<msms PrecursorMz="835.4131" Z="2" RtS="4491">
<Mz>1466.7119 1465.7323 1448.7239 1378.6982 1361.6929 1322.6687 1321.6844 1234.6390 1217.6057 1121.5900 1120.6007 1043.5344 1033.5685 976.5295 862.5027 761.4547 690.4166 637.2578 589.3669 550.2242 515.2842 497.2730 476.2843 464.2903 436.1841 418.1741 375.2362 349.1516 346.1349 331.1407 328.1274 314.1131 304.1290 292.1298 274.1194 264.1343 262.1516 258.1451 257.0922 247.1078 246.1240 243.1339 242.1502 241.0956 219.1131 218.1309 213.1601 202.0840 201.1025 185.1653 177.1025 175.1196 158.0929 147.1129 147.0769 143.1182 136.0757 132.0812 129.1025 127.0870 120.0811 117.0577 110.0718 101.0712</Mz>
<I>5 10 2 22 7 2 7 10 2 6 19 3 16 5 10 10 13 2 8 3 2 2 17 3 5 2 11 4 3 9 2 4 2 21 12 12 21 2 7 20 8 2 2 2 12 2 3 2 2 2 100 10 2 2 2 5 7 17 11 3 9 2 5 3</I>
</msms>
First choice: [Carbamidomethyl]-FSGSNSGNTATLTISR
Confidence: 80%
Peak annotations: 175.1196 = y1 | 262.1516 = y2 | 375.2362 = y3 | 476.2843 = y4 | 589.3669 = y5 | 690.4166 = y6 | 761.4547 = y7 | 862.5027 = y8 | 1033.5685 = y10 | 1120.6007 = y11 | 1234.6390 = y12 | 1321.6844 = y13 | 1378.6982 = y14 | 1465.7323 = y15 | 292.1298 = b2 | 349.1516 = b3 | 436.1841 = b4 | 550.2242 = b5 | 637.2578 = b6 | 158.0929 = y1-NH3 | 1217.6057 = y12-NH3 | 274.1194 = b2-H2O | 331.1407 = b3-H2O | 418.1741 = b4-H2O | 177.1025 = a1 | 264.1343 = a2 | 202.0840 = int. SN | 346.1349 = int. SGSN | 120.0811 = F immonium

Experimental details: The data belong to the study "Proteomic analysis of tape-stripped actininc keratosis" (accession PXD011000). Source organism: Homo sapiens. Sample conditions: material: skin stratum corneum (tape strip); clinical group: actinic keratosis lesion. The digest was prepared with trypsin. Precursors were fragmented using HCD; instrument: Q Exactive.